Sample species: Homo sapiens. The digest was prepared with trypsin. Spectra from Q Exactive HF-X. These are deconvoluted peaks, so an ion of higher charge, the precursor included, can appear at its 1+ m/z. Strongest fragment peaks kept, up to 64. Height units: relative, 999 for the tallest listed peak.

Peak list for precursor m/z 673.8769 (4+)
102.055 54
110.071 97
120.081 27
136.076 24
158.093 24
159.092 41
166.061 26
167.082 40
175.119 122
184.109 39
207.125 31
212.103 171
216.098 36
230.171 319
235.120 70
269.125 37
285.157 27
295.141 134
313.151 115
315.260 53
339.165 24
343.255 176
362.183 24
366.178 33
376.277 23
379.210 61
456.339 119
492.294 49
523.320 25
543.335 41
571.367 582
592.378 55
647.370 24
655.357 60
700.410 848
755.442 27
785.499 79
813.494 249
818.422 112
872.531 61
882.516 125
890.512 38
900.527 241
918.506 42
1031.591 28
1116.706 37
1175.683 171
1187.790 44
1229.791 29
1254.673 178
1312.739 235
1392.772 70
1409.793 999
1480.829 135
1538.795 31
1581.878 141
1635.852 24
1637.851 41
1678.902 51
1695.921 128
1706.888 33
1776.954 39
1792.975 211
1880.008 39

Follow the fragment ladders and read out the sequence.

The 4+ precursor at m/z 673.8769 corresponds to a neutral mass of 2691.478 Da.

Start at 19.018 (water plus a proton) and follow the y series from the C-terminus:
y1 175.119: +156.101 = R
y3 379.210: +204.091 = maybe F + G; order not shown
y4 492.294: +113.084 = L/I
y5 655.357: +163.063 = Y
y6 818.422: +163.065 = Y
y7 1175.683: +357.261 = K(+229.16)
y8 1312.739: +137.056 = H
y9 1409.793: +97.054 = P
y10 1480.829: +71.036 = A
y11 1581.878: +101.049 = T
y12 1695.921: +114.043 = N
y13 1792.975: +97.054 = P
y14 1880.008: +87.033 = S
Whole peptide (MH+) minus the last y ion: 812.48 = a gap, not read here

Reading from the N-terminal end, the b series starts at a proton (1.007):
b1 343.255: +342.248 = L/I with the terminal +229.16
b2 456.339: +113.084 = L/I
b3 571.367: +115.028 = D
b4 700.410: +129.043 = E
b5 813.494: +113.084 = L/I
b6 900.527: +87.033 = S

Combined: [+229.1629]-LLDELSPNTAPHK[+229.1629]YYL[gap 204.091]R. These steps give only the mass of each gap. I and L are not distinguished.

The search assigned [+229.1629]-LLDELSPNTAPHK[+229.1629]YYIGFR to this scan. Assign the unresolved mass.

204.091 = GF (calculated 204.090)
The whole peptide comes to 2691.479 Da, against 2691.478 measured.

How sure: near certain
Annotation: 102.055 imm(E), 110.071 imm(H), 120.081 imm(F), 136.076 imm(Y), 158.093 y1-NH3, 175.119 y1, 184.109 PN-CO internal, 207.125 PH-CO internal, 212.103 PN internal, 216.098 NT internal, 230.171 whole tag, 235.120 PH internal, 295.141 PNT-H2O internal, 313.151 PNT internal, 315.260 a1, 343.255 b1, 362.183 y3-NH3, 379.210 y3, 456.339 b2, 492.294 y4, 571.367 b3, 592.378 PHK[+229.1629] internal, 655.357 y5, 700.410 b4, 755.442 PHK[+229.1629]Y internal, 785.499 a5, 813.494 b5, 818.422 y6, 872.531 a6, 882.516 b6-H2O, 900.527 b6, 918.506 PHK[+229.1629]YY internal, 1031.591 PHK[+229.1629]YYI internal, 1175.683 y7, 1312.739 y8, 1392.772 y9-NH3, 1409.793 y9, 1480.829 y10, 1581.878 y11, 1678.902 y12-NH3, 1695.921 y12, 1792.975 y13, 1880.008 y14